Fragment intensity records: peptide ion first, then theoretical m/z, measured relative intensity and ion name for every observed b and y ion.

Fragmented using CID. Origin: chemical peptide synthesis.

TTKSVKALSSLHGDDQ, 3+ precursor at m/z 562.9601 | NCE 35
203.103 / 0.038 <b2>
259.153 / 0.002 <b5(2+)>
262.103 / 0.051 <y2>
286.109 / 0.001 <y5(2+)>
323.200 / 0.012 <b6(2+)>
331.198 / 0.017 <b3>
358.719 / 0.025 <b7(2+)>
377.130 / 0.007 <y3>
386.167 / 0.013 <y7(2+)>
415.261 / 0.065 <b8(2+)>
418.230 / 0.028 <b4>
429.683 / 0.013 <y8(2+)>
434.152 / 0.043 <y4>
458.777 / 0.025 <b9(2+)>
486.225 / 0.020 <y9(2+)>
502.293 / 0.026 <b10(2+)>
517.298 / 0.066 <b5>
521.744 / 0.035 <y10(2+)>
571.211 / 0.040 <y5>
627.364 / 0.245 <b12(2+)>
635.325 / 0.032 <y12(2+)>
645.393 / 0.062 <b6>
655.875 / 0.035 <b13(2+)>
678.841 / 0.279 <y13(2+)>
684.295 / 0.029 <y6>
713.388 / 0.267 <b14(2+)>
716.430 / 0.027 <b7>
742.889 / 0.484 <y14(2+)>
770.902 / 1.000 <b15(2+)>
771.327 / 1.000 <y7>
793.413 / 0.030 <y15(2+)>
829.514 / 0.013 <b8>
858.359 / 0.163 <y8>
916.546 / 0.008 <b9>
971.443 / 0.039 <y9>
1003.578 / 0.003 <b10>
1042.480 / 0.027 <y10>
1116.662 / 0.009 <b11>
1170.575 / 0.002 <y11>
1253.721 / 0.001 <b12>
1269.643 / 0.001 <y12>
1356.675 / 0.001 <y13>

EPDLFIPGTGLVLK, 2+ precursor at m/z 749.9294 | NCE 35
227.103 / 0.002 <b2>
260.197 / 0.004 <y2>
342.130 / 0.001 <b3>
359.265 / 0.006 <y3>
392.750 / 0.003 <y8(2+)>
449.292 / 0.001 <y9(2+)>
455.214 / 0.010 <b4>
472.349 / 0.002 <y4>
529.371 / 0.014 <y5>
579.368 / 0.001 <y11(2+)>
602.282 / 0.032 <b5>
630.419 / 0.003 <y6>
636.882 / 0.002 <y12(2+)>
685.408 / 0.003 <y13(2+)>
687.440 / 0.028 <y7>
715.366 / 0.098 <b6>
784.493 / 1.000 <y8>
812.419 / 0.003 <b7>
897.577 / 0.294 <y9>
970.488 / 0.002 <b9>
1027.510 / 0.001 <b10>
1044.645 / 0.141 <y10>
1140.594 / 0.003 <b11>
1157.729 / 0.004 <y11>
1239.662 / 0.004 <b12>
1272.756 / 0.004 <y12>
1352.746 / 0.006 <b13>

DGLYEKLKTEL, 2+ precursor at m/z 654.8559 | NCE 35
261.145 / 0.026 <y2>
286.140 / 0.126 <b3>
302.189 / 0.007 <y5(2+)>
362.192 / 0.105 <y3>
366.237 / 0.008 <y6(2+)>
410.216 / 0.017 <b7(2+)>
449.203 / 0.090 <b4>
474.263 / 0.020 <b8(2+)>
490.287 / 0.256 <y4>
512.290 / 0.396 <y8(2+)>
524.787 / 0.166 <b9(2+)>
568.832 / 0.214 <y9(2+)>
578.246 / 0.122 <b5>
589.309 / 0.839 <b10(2+)>
597.342 / 1.000 <y10(2+)>
603.371 / 0.240 <y5>
706.341 / 0.089 <b6>
731.466 / 0.417 <y6>
819.425 / 0.434 <b7>
860.509 / 0.480 <y7>
947.520 / 0.532 <b8>
1023.572 / 0.340 <y8>
1048.567 / 0.139 <b9>
1136.656 / 0.007 <y9>
1177.610 / 0.022 <b10>
1193.678 / 0.004 <y10>

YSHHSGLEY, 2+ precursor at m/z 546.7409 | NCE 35
182.081 / 0.059 <y1>
251.103 / 0.017 <b2>
311.124 / 0.025 <y2>
335.141 / 0.003 <b6(2+)>
353.164 / 0.002 <y6(2+)>
388.162 / 0.017 <b3>
391.683 / 0.055 <b7(2+)>
421.693 / 0.058 <y7(2+)>
424.208 / 0.011 <y3>
456.204 / 1.000 <b8(2+)>
465.209 / 0.040 <y8(2+)>
481.229 / 0.006 <y4>
525.220 / 0.045 <b4>
568.261 / 0.015 <y5>
612.253 / 0.022 <b5>
669.274 / 0.016 <b6>
705.320 / 0.038 <y6>
782.358 / 0.156 <b7>
842.379 / 0.041 <y7>
911.401 / 0.153 <b8>
929.411 / 0.020 <y8>

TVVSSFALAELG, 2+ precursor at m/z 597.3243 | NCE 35
189.123 / 0.189 <y2>
201.123 / 0.095 <b2>
300.192 / 0.200 <b3>
318.166 / 0.209 <y3>
387.224 / 0.050 <b4>
389.203 / 0.629 <y4>
474.256 / 0.139 <b5>
502.287 / 0.740 <y5>
573.324 / 0.409 <y6>
621.324 / 0.151 <b6>
692.361 / 0.326 <b7>
720.393 / 0.184 <y7>
805.445 / 1.000 <b8>
807.425 / 0.106 <y8>
876.483 / 0.597 <b9>
894.457 / 0.277 <y9>
993.525 / 0.072 <y10>
1005.525 / 0.965 <b10>
1092.594 / 0.008 <y11>

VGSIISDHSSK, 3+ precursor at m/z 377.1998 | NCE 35
147.113 / 0.002 <y1>
157.097 / 0.070 <b2>
229.622 / 0.024 <y4(2+)>
234.145 / 0.002 <y2>
244.129 / 0.014 <b3>
287.135 / 0.006 <y5(2+)>
321.177 / 0.011 <y3>
330.651 / 0.043 <y6(2+)>
357.213 / 0.012 <b4>
387.193 / 0.176 <y7(2+)>
405.211 / 0.002 <b8(2+)>
443.735 / 0.063 <y8(2+)>
448.727 / 0.006 <b9(2+)>
458.236 / 0.009 <y4>
470.297 / 0.006 <b5>
487.251 / 0.585 <y9(2+)>
492.243 / 0.005 <b10(2+)>
515.762 / 1.000 <y10(2+)>
557.329 / 0.005 <b6>
573.263 / 0.011 <y5>
660.295 / 0.041 <y6>
672.356 / 0.003 <b7>
773.379 / 0.031 <y7>
809.415 / 0.001 <b8>
886.463 / 0.001 <y8>

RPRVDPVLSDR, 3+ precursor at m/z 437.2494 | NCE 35
175.119 / 0.020 <y1>
189.093 / 0.001 <y3(2+)>
205.635 / 0.006 <b3(2+)>
245.635 / 0.001 <y4(2+)>
254.161 / 0.004 <b2>
255.169 / 0.004 <b4(2+)>
295.169 / 0.001 <y5(2+)>
312.682 / 1.000 <b5(2+)>
343.695 / 0.003 <y6(2+)>
361.209 / 0.001 <b6(2+)>
377.178 / 0.003 <y3>
401.209 / 0.003 <y7(2+)>
410.262 / 0.004 <b3>
410.743 / 0.004 <b7(2+)>
467.285 / 0.003 <b8(2+)>
490.262 / 0.007 <y4>
509.331 / 0.001 <b4>
510.801 / 0.002 <b9(2+)>
528.793 / 0.002 <y9(2+)>
568.315 / 0.060 <b10(2+)>
577.320 / 0.005 <y10(2+)>
589.330 / 0.002 <y5>
624.358 / 0.005 <b5>
686.383 / 0.373 <y6>
721.410 / 0.001 <b6>
801.410 / 0.001 <y7>
820.479 / 0.001 <b7>
900.479 / 0.001 <y8>

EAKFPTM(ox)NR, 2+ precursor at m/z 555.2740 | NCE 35
175.119 / 0.025 <y1>
201.087 / 0.006 <b2>
238.629 / 0.003 <b4(2+)>
269.126 / 0.001 <y4(2+)>
289.162 / 0.008 <y2>
317.652 / 0.004 <y5(2+)>
329.182 / 0.076 <b3>
391.187 / 0.049 <y6(2+)>
411.197 / 0.005 <b7(2+)>
436.197 / 0.009 <y3>
455.234 / 0.272 <y7(2+)>
468.218 / 0.004 <b8(2+)>
476.250 / 0.282 <b4>
490.753 / 0.288 <y8(2+)>
537.245 / 0.161 <y4>
573.303 / 0.001 <b5>
634.298 / 1.000 <y5>
674.351 / 0.003 <b6>
781.366 / 0.369 <y6>
821.386 / 0.008 <b7>
909.461 / 0.011 <y7>
935.429 / 0.021 <b8>
980.498 / 0.001 <y8>

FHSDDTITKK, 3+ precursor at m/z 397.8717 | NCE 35
138.108 / 0.001 <y2(2+)>
143.071 / 0.005 <b2(2+)>
147.113 / 0.054 <y1>
188.631 / 0.026 <y3(2+)>
244.100 / 0.024 <b4(2+)>
245.173 / 0.104 <y4(2+)>
275.208 / 0.025 <y2>
285.135 / 0.292 <b2>
295.697 / 0.669 <y5(2+)>
301.614 / 0.088 <b5(2+)>
352.138 / 0.150 <b6(2+)>
353.211 / 0.260 <y6(2+)>
372.167 / 0.033 <b3>
376.255 / 1.000 <y3>
408.680 / 0.061 <b7(2+)>
410.724 / 0.009 <y7(2+)>
454.240 / 0.529 <y8(2+)>
459.204 / 0.031 <b8(2+)>
487.194 / 0.142 <b4>
489.340 / 0.261 <y4>
522.770 / 0.190 <y9(2+)>
523.251 / 0.151 <b9(2+)>
590.387 / 0.034 <y5>
602.221 / 0.334 <b5>
703.268 / 0.274 <b6>
705.414 / 0.016 <y6>
816.352 / 0.014 <b7>
820.441 / 0.005 <y7>
917.400 / 0.018 <b8>

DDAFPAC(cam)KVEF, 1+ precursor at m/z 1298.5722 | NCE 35
394.197 / 0.001 <y3>
449.167 / 0.010 <b4>
522.292 / 0.071 <y4>
546.219 / 0.007 <b5>
617.257 / 0.023 <b6>
682.323 / 0.134 <y5>
753.360 / 0.016 <y6>
777.287 / 0.096 <b7>
850.413 / 0.991 <y7>
905.382 / 0.090 <b8>
997.481 / 0.191 <y8>
1004.451 / 1.000 <b9>
1068.518 / 0.506 <y9>
1133.493 / 0.902 <b10>
1183.545 / 0.346 <y10>

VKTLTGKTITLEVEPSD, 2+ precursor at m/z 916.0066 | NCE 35
318.130 / 0.587 <y3>
329.218 / 0.012 <b3>
415.261 / 0.004 <b8(2+)>
442.302 / 0.021 <b4>
447.172 / 0.101 <y4>
543.350 / 0.044 <b5>
546.241 / 0.036 <y5>
578.869 / 0.008 <b11(2+)>
600.372 / 0.032 <b6>
616.324 / 0.011 <y11(2+)>
675.283 / 0.200 <y6>
692.924 / 0.112 <b13(2+)>
695.359 / 0.003 <y13(2+)>
728.466 / 0.100 <b7>
757.445 / 0.677 <b14(2+)>
788.367 / 0.081 <y7>
802.425 / 0.037 <y15(2+)>
805.972 / 0.066 <b15(2+)>
829.514 / 0.057 <b8>
849.488 / 0.178 <b16(2+)>
866.472 / 0.087 <y16(2+)>
889.415 / 0.341 <y8>
942.598 / 0.235 <b9>
1002.499 / 0.025 <y9>
1043.646 / 0.063 <b10>
1103.547 / 0.022 <y10>
1156.730 / 0.504 <b11>
1231.642 / 0.015 <y11>
1285.773 / 0.241 <b12>
1288.663 / 0.108 <y12>
1384.841 / 0.472 <b13>
1389.711 / 0.091 <y13>
1502.795 / 0.027 <y14>
1513.884 / 1.000 <b14>
1603.843 / 0.038 <y15>

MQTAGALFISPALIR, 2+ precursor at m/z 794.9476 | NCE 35
260.106 / 0.012 <b2>
288.203 / 0.015 <y2>
361.154 / 0.020 <b3>
401.287 / 0.018 <y3>
432.191 / 0.042 <b4>
472.324 / 0.007 <y4>
489.213 / 0.010 <b5>
515.326 / 0.005 <y9(2+)>
560.250 / 0.059 <b6>
569.377 / 0.524 <y5>
656.409 / 1.000 <y6>
665.398 / 0.044 <y13(2+)>
673.334 / 0.177 <b7>
729.427 / 0.027 <y14(2+)>
769.493 / 0.624 <y7>
820.402 / 0.184 <b8>
916.561 / 0.802 <y8>
933.486 / 0.371 <b9>
1020.518 / 0.217 <b10>
1029.646 / 0.418 <y9>
1100.683 / 0.083 <y10>
1117.571 / 0.008 <b11>
1157.704 / 0.171 <y11>
1188.608 / 0.019 <b12>
1228.741 / 0.090 <y12>
1301.692 / 0.035 <b13>
1329.789 / 0.158 <y13>
1414.776 / 0.063 <b14>
1457.848 / 0.006 <y14>